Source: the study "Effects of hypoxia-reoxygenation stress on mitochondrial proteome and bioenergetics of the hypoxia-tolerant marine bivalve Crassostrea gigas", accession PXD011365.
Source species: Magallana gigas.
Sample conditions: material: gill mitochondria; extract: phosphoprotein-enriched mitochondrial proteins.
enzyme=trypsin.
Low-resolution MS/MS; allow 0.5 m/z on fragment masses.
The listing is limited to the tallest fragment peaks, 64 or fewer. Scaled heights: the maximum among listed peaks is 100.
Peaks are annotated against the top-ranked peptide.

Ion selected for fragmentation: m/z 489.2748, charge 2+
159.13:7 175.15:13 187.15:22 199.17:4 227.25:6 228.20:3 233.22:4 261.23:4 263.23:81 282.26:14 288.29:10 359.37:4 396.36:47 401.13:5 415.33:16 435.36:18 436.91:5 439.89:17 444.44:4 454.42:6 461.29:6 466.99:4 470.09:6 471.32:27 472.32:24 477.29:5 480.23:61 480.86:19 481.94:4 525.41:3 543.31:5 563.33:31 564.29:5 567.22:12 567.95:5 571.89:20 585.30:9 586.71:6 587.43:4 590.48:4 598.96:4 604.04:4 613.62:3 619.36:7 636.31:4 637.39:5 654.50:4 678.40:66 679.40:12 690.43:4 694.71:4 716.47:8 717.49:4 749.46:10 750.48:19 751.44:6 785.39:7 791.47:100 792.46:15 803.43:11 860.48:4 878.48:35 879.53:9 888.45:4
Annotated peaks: 175.15 = y1 +R | 288.29 = y2 +I | 435.36 = y3 +F | 563.33 = y4 +Q | 678.40 = y5 +D | 791.47 = y6 +L | 396.36 = y6^2 | 878.48 = y7 +S | 439.89 = y7^2 | 187.15 = b2 +VS | 415.33 = b4 +LD | 543.31 = b5 +Q | 690.43 = b6 +F | 803.43 = b7 +I | 860.48 = y7-H2O | 282.26 = b3-H2O | 785.39 = b7-H2O | 159.13 = a2 | 480.23 = parent-H2O^2 | 564.29 = y4 iso1 | 679.40 = y5 iso1 | 792.46 = y6 iso1 | 879.53 = y7 iso1
Top candidate: VSLDQFIR
Conf.: near certain
Mods: none
Calculated mass: 976.5342 Da
Mass error: +0.9 ppm
Matched intensity: 59%
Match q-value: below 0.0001
Observed mass: 976.535 Da
Order taken from the database: none